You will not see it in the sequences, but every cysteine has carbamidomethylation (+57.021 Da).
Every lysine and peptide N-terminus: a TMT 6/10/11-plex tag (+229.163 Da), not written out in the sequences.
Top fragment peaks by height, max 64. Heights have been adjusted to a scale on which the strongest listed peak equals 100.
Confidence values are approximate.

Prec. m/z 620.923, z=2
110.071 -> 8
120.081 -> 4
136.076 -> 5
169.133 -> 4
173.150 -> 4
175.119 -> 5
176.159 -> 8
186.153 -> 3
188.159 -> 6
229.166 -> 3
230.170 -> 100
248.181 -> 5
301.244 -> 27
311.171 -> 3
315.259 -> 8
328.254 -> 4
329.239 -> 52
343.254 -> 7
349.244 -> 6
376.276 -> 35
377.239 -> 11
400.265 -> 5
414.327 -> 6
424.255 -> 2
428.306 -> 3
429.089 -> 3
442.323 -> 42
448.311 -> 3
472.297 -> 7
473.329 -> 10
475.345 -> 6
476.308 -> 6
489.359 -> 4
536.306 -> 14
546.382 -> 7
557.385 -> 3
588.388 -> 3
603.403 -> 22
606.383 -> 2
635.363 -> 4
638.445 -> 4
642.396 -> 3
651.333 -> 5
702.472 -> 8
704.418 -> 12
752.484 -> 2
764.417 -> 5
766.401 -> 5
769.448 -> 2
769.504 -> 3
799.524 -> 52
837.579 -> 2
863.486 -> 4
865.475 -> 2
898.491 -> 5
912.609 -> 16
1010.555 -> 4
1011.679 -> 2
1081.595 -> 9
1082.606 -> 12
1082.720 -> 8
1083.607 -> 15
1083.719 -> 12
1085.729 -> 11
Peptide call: VLPVGGIK [almost certain]
PTMs: only the fixed ones
Bond coverage: 7 of 7
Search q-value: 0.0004
Stretches of unproven order: none
Fragment annotation: 230.170: intact tag, 799.524: y6+, 329.239: b1+, 442.323: b2+, 376.276: y1+, 301.244: a1+, 603.403: y4+, 912.609: y7+, 702.472: y5+, 546.382: y3+, 414.327: a2+, 400.265: y6++, 638.445: b4+, 489.359: y2+, 311.171: internal PVGG, 752.484: b6+, 424.255: internal PVGGI

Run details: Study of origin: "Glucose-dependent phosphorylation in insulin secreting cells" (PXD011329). Material from Rattus norvegicus was analysed. Sample conditions: strain: INS-1E; material: cell lysate; medium: Krebs-Ringer bicarbonate HEPES buffer; multiplexed conditions: high glucose 16.7 mM and low glucose 2.5 mM at 5, 30 and 60 min. The enzyme used for digestion was trypsin. Instrument: LTQ Orbitrap Elite.